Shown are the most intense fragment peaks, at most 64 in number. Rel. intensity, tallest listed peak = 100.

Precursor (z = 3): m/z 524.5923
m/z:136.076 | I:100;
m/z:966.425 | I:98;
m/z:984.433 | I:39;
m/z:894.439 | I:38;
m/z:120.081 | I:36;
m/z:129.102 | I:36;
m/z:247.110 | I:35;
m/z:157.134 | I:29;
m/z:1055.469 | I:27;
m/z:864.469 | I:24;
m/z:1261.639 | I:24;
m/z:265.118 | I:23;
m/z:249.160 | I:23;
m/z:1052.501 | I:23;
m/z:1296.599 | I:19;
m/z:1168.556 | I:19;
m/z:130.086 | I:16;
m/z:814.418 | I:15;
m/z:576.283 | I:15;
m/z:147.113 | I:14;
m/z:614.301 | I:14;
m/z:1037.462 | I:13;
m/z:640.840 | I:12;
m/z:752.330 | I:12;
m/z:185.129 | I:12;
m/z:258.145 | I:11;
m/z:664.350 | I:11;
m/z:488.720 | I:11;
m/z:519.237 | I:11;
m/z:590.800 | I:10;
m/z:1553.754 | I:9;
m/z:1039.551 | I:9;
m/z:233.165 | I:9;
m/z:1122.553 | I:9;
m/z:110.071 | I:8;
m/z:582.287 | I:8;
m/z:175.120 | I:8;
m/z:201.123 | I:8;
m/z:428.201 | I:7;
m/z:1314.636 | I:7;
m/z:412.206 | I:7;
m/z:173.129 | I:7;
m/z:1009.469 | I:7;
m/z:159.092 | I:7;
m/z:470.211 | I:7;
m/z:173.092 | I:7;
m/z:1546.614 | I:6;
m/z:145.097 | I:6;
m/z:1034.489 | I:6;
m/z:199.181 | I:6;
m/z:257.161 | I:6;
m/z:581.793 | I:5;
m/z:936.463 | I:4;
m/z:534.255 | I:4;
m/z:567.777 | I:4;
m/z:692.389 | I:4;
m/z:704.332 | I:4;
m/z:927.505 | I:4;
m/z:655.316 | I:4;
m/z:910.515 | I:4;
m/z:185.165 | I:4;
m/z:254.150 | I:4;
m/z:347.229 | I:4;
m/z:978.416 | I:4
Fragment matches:
147.113: y1 +K
534.255: y9(2+)
590.800: y10(2+) +I
984.433: b8
1055.469: b9 +A
1168.556: b10 +L
129.102: y1-H2O
130.086: y1-NH3
257.161: y2-H2O
258.145: y2-NH3
581.793: y10-H2O(2+)
582.287: y10-NH3(2+)
1261.639: y11-H2O
966.425: b8-H2O
1037.462: b9-H2O
265.118: a2
157.134: internal AL-CO
185.129: internal AL
136.076: immonium Y
Sequence: EYVILNVDALEQK plus a calcium ion in place of two protons (+37.947 Da), site not determined
Confidence: fairly high
Source protein: Large ribosomal subunit protein uL15 (rplO, A0A0B7GXM8)
Location: 74-86
Observed mass: 1570.755 Da

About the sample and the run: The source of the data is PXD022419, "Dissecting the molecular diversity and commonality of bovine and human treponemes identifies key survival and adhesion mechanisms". Sample conditions: organism: Treponema phagedenis; material: cell pellet. The enzyme used for digestion was trypsin. Measurements were performed with Q Exactive as the instrument.